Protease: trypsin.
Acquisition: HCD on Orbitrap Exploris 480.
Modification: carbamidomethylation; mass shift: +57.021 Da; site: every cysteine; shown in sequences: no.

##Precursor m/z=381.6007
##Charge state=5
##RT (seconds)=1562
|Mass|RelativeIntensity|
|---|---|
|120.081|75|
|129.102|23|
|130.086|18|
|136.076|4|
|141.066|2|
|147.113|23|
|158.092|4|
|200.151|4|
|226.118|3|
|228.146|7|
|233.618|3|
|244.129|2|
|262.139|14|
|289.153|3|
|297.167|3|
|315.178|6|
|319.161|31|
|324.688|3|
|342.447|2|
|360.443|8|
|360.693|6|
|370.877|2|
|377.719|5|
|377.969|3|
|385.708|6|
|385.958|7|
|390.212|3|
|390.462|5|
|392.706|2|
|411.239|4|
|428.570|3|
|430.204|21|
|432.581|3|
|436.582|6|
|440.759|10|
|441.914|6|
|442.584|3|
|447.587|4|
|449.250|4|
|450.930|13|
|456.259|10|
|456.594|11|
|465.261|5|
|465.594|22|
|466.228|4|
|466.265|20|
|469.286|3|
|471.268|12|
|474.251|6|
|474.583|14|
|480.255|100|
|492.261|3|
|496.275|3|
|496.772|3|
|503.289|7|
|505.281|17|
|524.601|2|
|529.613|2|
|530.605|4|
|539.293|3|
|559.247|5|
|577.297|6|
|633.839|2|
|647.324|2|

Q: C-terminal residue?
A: Lysine (K)

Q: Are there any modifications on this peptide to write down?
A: No, none.

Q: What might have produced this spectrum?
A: RASDEGRKPRVADFGDK, 99%

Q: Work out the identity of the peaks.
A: imm(F) at 120.081; y1-H2O at 129.102; y1-NH3 at 130.086; y1 at 147.113; b3^2 at 158.092; a2 at 200.151; b2 at 228.146; y4^2 at 233.618; y2-H2O at 244.129; y2 at 262.139; b3-H2O at 297.167; b3 at 315.178; y3 at 319.161; b4 at 430.204; b12^3 at 441.914; y12^3 at 449.250; y4 at 466.228; int EGRK at 471.268; b13^3 at 480.255; y13^3 at 492.261; y14^3 at 530.605; int PRVAD at 539.293; b5 at 559.247

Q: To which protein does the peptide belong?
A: Dynein heavy chain, cytoplasmic (LOC113503403, A0A7E5WLB6), residues 218 to 234.